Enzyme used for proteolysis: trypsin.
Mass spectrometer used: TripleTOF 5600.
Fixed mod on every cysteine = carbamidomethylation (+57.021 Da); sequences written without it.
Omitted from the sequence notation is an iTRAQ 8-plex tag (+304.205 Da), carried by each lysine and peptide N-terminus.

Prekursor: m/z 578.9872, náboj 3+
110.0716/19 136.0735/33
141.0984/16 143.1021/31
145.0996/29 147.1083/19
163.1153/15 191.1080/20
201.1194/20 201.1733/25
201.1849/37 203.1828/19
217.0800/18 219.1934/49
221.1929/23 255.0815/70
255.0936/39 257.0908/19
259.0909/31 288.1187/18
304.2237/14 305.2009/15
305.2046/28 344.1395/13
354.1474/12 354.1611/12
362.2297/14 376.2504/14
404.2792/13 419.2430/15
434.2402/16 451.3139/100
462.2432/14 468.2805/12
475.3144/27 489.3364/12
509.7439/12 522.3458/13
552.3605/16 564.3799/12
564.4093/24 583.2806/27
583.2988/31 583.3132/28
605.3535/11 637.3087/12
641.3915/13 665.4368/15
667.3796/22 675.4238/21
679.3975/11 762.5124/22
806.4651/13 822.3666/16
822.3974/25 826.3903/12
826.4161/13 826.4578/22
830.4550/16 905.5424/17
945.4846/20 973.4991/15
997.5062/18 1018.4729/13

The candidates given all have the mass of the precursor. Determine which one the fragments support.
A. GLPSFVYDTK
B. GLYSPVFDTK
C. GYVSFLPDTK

Option: A; peptide: GLPSFVYDTK. How many b and y ions match? 8 for A, 5 for B and 4 for C.

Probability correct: 99%
Fragment assignments: 451.31: y(1); 552.36: y(2); 667.38: y(3); 830.46: y(4); 362.23: b(1); 475.31: b(2); 806.47: b(5); 905.54: b(6); 641.39: b(4)-H2O; 136.07: imm. Y